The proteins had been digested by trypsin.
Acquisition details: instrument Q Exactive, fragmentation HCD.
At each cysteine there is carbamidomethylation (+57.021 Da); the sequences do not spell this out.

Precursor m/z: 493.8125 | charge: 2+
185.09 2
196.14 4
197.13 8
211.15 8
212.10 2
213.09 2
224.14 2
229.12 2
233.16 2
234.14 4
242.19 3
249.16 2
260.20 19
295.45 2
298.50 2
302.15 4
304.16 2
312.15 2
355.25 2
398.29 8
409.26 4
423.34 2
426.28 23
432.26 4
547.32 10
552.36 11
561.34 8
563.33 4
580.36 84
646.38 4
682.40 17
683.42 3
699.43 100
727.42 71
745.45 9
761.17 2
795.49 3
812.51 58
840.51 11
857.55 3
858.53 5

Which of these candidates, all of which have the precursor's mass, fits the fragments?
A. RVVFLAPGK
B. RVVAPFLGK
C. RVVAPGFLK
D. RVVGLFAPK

C, i.e. RVVAPGFLK. Per candidate, the matched b and y ions number 2 for A, 4 for B, 7 for C and 2 for D.

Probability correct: 0.98
What each peak is:
* 242.19 = y2-H2O
* 260.20 = y2
* 302.15 = internal-PGF
* 355.25 = b3
* 398.29 = a4
* 409.26 = b4-NH3
* 426.28 = b4
* 552.36 = a6
* 561.34 = y5
* 563.33 = b6-NH3
* 580.36 = b6
* 699.43 = a7
* 727.42 = b7
* 812.51 = a8
* 840.51 = b8